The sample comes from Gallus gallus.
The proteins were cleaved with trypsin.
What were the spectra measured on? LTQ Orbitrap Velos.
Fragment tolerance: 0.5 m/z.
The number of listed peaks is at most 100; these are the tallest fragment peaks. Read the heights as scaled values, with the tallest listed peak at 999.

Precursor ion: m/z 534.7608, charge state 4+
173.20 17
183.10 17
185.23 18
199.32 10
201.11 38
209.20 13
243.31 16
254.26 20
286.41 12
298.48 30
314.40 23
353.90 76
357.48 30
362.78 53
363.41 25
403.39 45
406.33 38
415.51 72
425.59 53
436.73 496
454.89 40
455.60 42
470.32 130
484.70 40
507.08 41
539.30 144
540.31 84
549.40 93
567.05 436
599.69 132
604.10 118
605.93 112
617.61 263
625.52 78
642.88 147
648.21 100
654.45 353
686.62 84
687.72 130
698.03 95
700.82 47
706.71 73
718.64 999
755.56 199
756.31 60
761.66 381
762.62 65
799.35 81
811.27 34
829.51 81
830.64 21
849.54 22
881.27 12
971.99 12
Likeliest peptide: SLRELETPLEEDEGPHER [0.99]
Mods: none
Calculated monoisotopic mass: 2135.0131 Da
Cleavages seen: 7 of 17
From protein: Bromodomain-containing protein 7 (BRD7, Q5ZKG2)
Taxon: Gallus gallus
Residues whose order the peaks leave open: S1-L2, R3-E6, E11-D12, E13-R18
What each peak is: y6(2+) 362.78, y8(2+) 484.70, y9(2+) 549.40, y10(2+) 605.93, y11(2+) 654.45, y11(3+) 436.73, y12(3+) 470.32, b2 201.11, b7 829.51, b7(2+) 415.51, b12-H2O(2+) 698.03, b7 M+1 830.64